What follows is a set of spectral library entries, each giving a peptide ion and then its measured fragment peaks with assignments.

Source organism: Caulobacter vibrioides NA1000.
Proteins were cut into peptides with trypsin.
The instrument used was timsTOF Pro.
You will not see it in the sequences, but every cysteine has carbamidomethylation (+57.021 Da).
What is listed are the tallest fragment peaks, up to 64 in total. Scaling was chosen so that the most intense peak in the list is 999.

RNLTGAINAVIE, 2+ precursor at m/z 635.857
261.142: 88 <y2>,
285.155: 19 <NAV internal>,
299.167: 19,
342.202: 19 <y3-18>,
391.203: 17,
447.244: 30,
483.279: 23,
485.281: 32 <b4>,
505.788: 104 <b10^2+>,
542.304: 33 <b5>,
545.296: 12 <y5>,
562.328: 23 <b11^2+>,
585.341: 28 <a6>,
613.340: 204 <b6>,
682.368: 10,
698.417: 14,
698.426: 14 <a7>,
726.388: 19,
726.422: 61,
726.424: 197 <b7>,
795.446: 26,
812.473: 20 <a8>,
840.466: 424 <b8>,
883.509: 119 <a9>,
893.480: 71,
911.503: 999 <b9>,
965.547: 42,
981.575: 22,
982.573: 90 <a10>,
991.565: 12,
993.545: 18 <b10-17>,
1010.573: 501 <b10>,
1253.679: 17
Match confidence: 0.99

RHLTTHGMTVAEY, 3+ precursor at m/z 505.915
235.118: 81,
241.080: 173,
272.158: 77 <TVA internal>,
293.112: 106 <y2-18>,
312.179: 89,
317.044: 82,
323.123: 79,
341.047: 95,
341.998: 79,
348.069: 75,
348.933: 71,
359.707: 75,
363.939: 145,
364.704: 123 <b6-18^2+>,
369.619: 71,
373.704: 76 <b6^2+>,
375.070: 123,
376.060: 636,
377.060: 756,
380.056: 105,
387.522: 88,
388.219: 107,
392.143: 76,
398.152: 73,
402.057: 83,
402.217: 225 <b7^2+>,
402.719: 352,
404.056: 546,
405.055: 600,
409.608: 101,
437.508: 155,
442.613: 95,
453.738: 192,
467.736: 328 <b8^2+>,
479.186: 84,
510.699: 133,
512.236: 82,
518.096: 72,
518.257: 780 <b9^2+>,
519.277: 84,
531.786: 184,
533.292: 81,
536.283: 76,
544.795: 73,
546.756: 88,
553.797: 393,
558.790: 244 <b10-18^2+>,
559.287: 391 <b10-17^2+>,
560.114: 79,
560.328: 107,
565.734: 72,
567.792: 178 <b10^2+>,
568.298: 334,
576.216: 73,
603.316: 184 <b11^2+>,
609.350: 351 <b5>,
646.276: 78,
668.334: 216,
747.162: 75,
747.411: 165,
803.426: 102 <b7>,
991.494: 347,
1017.502: 999 <b9-18>,
1051.513: 71
Match confidence: 0.99

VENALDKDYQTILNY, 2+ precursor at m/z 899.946
212.116: 87,
250.119: 100,
279.100: 128 <y2-17>,
296.124: 681 <y2>,
297.202: 75,
346.177: 72,
392.176: 123 <y3-17>,
409.208: 554 <y3>,
428.211: 155 <ENAL internal>,
444.226: 61,
467.221: 66,
477.279: 61,
481.276: 70,
490.189: 63,
509.268: 62 <b5-18>,
527.284: 72 <b5>,
535.241: 64,
543.235: 128,
550.266: 61,
565.774: 79,
580.265: 95 <b10-17^2+>,
580.761: 124,
589.763: 107,
603.295: 78,
616.831: 59,
625.339: 66,
637.543: 66,
660.341: 93,
677.828: 151,
678.328: 170,
687.196: 70,
695.842: 138 <b12^2+>,
720.835: 63,
738.384: 62,
743.885: 85 <b13-17^2+>,
751.399: 80 <y6>,
751.831: 68,
752.904: 59,
755.378: 64,
769.338: 65,
802.389: 73,
809.420: 74 <b14^2+>,
811.394: 91,
865.405: 100,
878.435: 74,
878.956: 64,
882.923: 60,
902.957: 61,
1048.489: 64 <b9>,
1049.496: 75 <b9 isotope>,
1093.528: 118,
1159.587: 60,
1176.550: 286 <b10>,
1194.601: 61,
1259.589: 321 <b11-18>,
1272.606: 90 <y10>,
1275.623: 67,
1277.600: 999 <b11>,
1372.670: 670 <b12-18>,
1390.679: 359,
1390.690: 466 <b12>,
1503.764: 522 <b13>,
1617.808: 523 <b14>,
1798.874: 255 <precursor>
Match confidence: 0.99

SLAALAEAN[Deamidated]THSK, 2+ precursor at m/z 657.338
256.163: 57 <LAA internal>,
272.162: 335 <b3>,
282.181: 41,
316.204: 41,
325.153: 41,
325.187: 78 <b4-18>,
343.197: 245 <b4>,
353.195: 38 <y3-18>,
369.213: 41,
369.249: 35 <LAAL internal>,
371.193: 41,
376.788: 39,
393.220: 41,
399.810: 38,
414.243: 59,
428.295: 49,
428.544: 33,
429.276: 51,
429.292: 30,
429.702: 39 <y8^2+>,
438.269: 80 <b5-18>,
449.817: 35,
456.241: 30,
456.282: 296 <b5>,
472.251: 62 <y4>,
477.231: 41 <y9-18^2+>,
485.754: 61,
487.249: 60,
492.720: 42,
502.206: 40,
509.309: 60 <b6-18>,
521.768: 40 <y10^2+>,
522.268: 49 <y10^2+ isotope>,
527.321: 78 <b6>,
541.225: 40,
554.215: 81,
557.279: 202 <y11^2+>,
557.795: 42,
562.776: 39,
569.267: 40 <y5-18>,
585.357: 41,
587.272: 233 <y5>,
594.869: 33,
598.261: 34,
614.325: 39,
625.256: 40,
635.330: 44,
648.829: 82 <precursor-17^2+>,
661.310: 37,
710.347: 37,
787.355: 492 <y7>,
810.371: 35,
840.377: 53 <y8-18>,
857.404: 61,
858.393: 999 <y8>,
953.487: 34,
971.485: 392 <y9>,
973.487: 197,
985.440: 30,
1042.514: 113 <y10>,
1044.512: 174,
1080.557: 32,
1113.550: 143 <y11>,
1314.667: 655
Match confidence: 0.99

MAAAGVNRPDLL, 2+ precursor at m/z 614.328
274.119: 105 <b3>,
294.144: 41,
317.166: 63 <a4>,
345.154: 64 <b4>,
351.199: 38,
359.168: 51,
394.200: 68,
442.749: 35,
457.262: 88 <y4>,
463.246: 41,
474.716: 40,
485.773: 52,
491.787: 41,
492.289: 128,
499.272: 39,
501.252: 87 <b6>,
513.294: 37 <y10^2+>,
514.289: 67,
517.301: 38,
522.305: 38,
528.173: 47,
534.283: 36,
549.815: 45,
569.310: 48,
575.316: 63,
592.757: 39,
594.248: 43,
597.787: 42,
607.763: 39,
616.268: 56,
639.313: 55,
640.359: 36,
657.219: 40,
674.394: 53,
690.340: 67,
710.358: 91,
727.409: 222 <y6>,
770.411: 137,
771.385: 53 <b8>,
775.430: 47,
781.396: 67,
787.354: 40,
787.391: 144,
787.406: 88,
823.440: 104,
826.484: 78 <y7>,
827.477: 95,
883.498: 999 <y8>,
884.460: 38,
884.575: 37,
891.371: 35,
924.534: 42,
954.534: 509 <y9>,
955.572: 38,
983.473: 55 <b10>,
997.533: 77,
1025.569: 194 <y10>,
1026.579: 222 <y10 isotope>,
1096.554: 77 <b11>,
1096.620: 130 <y11>,
1098.576: 42,
1192.647: 43,
1227.619: 554,
1229.583: 149
Match confidence: 0.99

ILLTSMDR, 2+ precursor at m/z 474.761
199.181: 13 <a2>,
199.233: 14,
227.167: 15,
273.116: 12 <y2-17>,
290.146: 11 <y2>,
295.234: 25,
343.664: 12,
404.164: 15,
405.161: 13,
409.710: 12,
415.201: 19,
421.184: 20 <y3>,
425.237: 11,
457.755: 13,
491.192: 53 <y4-17>,
494.811: 12,
508.216: 195 <y4>,
510.217: 28,
565.241: 20,
591.251: 18 <y5-18>,
592.239: 16 <y5-17>,
609.263: 722 <y5>,
680.331: 19,
686.311: 20,
704.339: 68 <y6-18>,
705.311: 24,
722.350: 999 <y6>,
724.372: 13,
818.412: 25,
835.430: 261 <y7>,
835.505: 17,
838.438: 13
Match confidence: 0.99